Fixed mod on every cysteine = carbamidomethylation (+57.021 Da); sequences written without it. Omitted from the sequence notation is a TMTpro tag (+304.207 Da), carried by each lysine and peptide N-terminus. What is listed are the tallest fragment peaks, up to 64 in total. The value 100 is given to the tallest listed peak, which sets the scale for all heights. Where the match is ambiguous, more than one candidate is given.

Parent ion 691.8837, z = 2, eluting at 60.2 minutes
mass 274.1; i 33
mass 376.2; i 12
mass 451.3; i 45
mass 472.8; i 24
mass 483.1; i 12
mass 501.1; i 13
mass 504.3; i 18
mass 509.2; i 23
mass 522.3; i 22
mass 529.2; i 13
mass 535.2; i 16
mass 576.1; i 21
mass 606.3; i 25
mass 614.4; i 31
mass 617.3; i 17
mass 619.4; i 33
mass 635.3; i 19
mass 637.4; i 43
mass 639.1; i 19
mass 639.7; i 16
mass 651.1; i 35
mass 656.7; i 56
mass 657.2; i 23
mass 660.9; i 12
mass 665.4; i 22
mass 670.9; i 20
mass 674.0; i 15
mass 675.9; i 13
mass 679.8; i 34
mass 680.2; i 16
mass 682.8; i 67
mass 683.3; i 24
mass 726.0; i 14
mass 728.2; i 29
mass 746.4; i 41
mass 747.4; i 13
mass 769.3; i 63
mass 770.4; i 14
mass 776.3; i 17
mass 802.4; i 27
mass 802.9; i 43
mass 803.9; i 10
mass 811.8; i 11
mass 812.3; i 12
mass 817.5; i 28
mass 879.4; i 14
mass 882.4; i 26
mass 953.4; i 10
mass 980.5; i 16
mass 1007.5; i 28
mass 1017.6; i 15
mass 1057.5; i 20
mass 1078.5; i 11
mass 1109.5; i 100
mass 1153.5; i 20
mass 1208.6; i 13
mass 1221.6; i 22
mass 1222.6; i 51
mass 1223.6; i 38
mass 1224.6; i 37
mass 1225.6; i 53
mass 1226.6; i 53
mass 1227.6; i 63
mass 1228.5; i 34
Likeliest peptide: AGAIEAYEVR - confident, 99%
Modifications: only the fixed ones | Chemical formula: C55[13C]7H100N14[15N]2O19 | Error: +0.2 ppm | Measured neutral mass: 1381.753 Da
Marked peaks:
y2+	274.1
y5+	637.4
y7+	879.4
y9+	1007.5
b1+	376.2
b4+	617.3
b5+	746.4
b6+	817.5
b7+	980.5
b8+	1109.5
b9+	1208.6
b3+ or y9++	504.3
prec-H2O++	682.8
b5+ iso1	747.4

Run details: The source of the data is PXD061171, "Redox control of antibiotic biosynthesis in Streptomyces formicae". Species sampled: Streptomyces formicae. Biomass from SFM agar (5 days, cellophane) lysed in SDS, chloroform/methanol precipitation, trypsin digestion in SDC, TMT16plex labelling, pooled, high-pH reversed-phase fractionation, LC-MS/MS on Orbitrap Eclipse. The proteins underwent trypsin digestion. Note that the data were acquired on Orbitrap Eclipse with CID fragmentation. Fragment masses are of low resolution, good to about 0.5 m/z.